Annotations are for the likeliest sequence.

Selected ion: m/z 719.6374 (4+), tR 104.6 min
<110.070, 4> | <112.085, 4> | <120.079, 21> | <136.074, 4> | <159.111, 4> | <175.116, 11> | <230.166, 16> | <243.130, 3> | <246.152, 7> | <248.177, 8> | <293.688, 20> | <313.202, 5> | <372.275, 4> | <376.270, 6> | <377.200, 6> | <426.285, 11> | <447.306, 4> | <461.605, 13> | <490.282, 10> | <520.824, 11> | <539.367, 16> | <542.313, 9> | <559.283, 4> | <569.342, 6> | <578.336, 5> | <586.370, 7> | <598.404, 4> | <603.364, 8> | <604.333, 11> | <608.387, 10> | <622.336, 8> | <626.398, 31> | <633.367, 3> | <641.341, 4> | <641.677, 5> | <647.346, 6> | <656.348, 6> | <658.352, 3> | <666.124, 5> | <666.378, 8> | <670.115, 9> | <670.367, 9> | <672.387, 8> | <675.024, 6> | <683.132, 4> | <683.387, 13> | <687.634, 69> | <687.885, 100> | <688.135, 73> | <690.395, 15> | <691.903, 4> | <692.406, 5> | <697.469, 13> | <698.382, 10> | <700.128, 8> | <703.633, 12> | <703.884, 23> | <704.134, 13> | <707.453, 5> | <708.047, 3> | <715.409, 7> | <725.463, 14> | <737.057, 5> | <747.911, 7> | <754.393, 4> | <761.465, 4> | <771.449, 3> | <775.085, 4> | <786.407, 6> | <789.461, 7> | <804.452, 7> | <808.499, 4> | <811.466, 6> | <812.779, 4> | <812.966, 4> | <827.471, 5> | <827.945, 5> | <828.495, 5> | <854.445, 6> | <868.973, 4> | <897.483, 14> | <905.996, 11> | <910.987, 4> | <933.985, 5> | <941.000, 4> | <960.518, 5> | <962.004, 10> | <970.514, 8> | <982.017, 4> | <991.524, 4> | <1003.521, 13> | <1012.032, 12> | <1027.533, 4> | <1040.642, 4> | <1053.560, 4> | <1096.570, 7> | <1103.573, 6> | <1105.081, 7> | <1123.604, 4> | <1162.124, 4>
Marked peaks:
175.12  y1 +R
246.15  y2 +A
586.37  y5 +ALR
293.69  y5++
715.41  y6 +E
828.50  y7 +I
1040.64  y9 +LV
520.82  y9++
578.34  y10++ +D
691.90  y12++ +AR
461.61  y12+++
812.97  y14++ +LE
542.31  y14+++
906.00  y16++ +GE
604.33  y16+++
970.51  y17++ +E
647.35  y17+++
377.20  b1 +[TMT6plex]-M[Oxidation]
490.28  b2 +L
603.36  b3 +L
690.40  b4 +S
789.46  b5 +V
569.34  y5-NH3
698.38  y6-NH3
811.47  y7-NH3
683.39  y12-NH3++
747.91  y13-NH3++
804.45  y14-NH3++
868.97  y15-NH3++
897.48  y16-NH3++
962.00  y17-NH3++
426.29  b2-CH4SO
539.37  b3-CH4SO
626.40  b4-CH4SO
672.39  b4-H2O
725.46  b5-CH4SO
771.45  b5-H2O
761.47  a5
703.63  parent-CH4SO++++
112.09  Imm-R-NH3
230.17  tag ion
692.41  y12++ isotope
703.88  parent-CH4SO++++ isotope
704.13  parent-CH4SO++++ 2nd isotope
Best match: [TMT6plex]-M[Oxidation]LLSVM[Oxidation]EGELEARDLVIEALRAR
Est. probability: 0.99
Close rivals: none
Mods: a TMT 6/10/11-plex tag on the N-terminus, oxidation on M1 and oxidation on M6 | Formula: C120[13C]4H216N33[15N]O39S2 | Matched intensity: 44% | Bonds covered: 16 of 22 | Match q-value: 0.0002 | Protein's organism: Mus musculus | Observed mass: 2874.520 Da | Residues whose order the peaks leave open: G8-E9, L10-E11, A12-R13, L15-V16, A19-R21

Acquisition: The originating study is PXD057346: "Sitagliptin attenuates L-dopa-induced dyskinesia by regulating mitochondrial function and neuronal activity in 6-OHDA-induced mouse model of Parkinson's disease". Organism(s): Mus musculus. Experimental condition: run type: fraction series; material: striatum; mixed conditions: vehicle + L-dopa and sitagliptin + L-dopa; fraction: fraction 07. The protease here was trypsin. Fragmentation was carried out by HCD, with Orbitrap Exploris 240 as the instrument.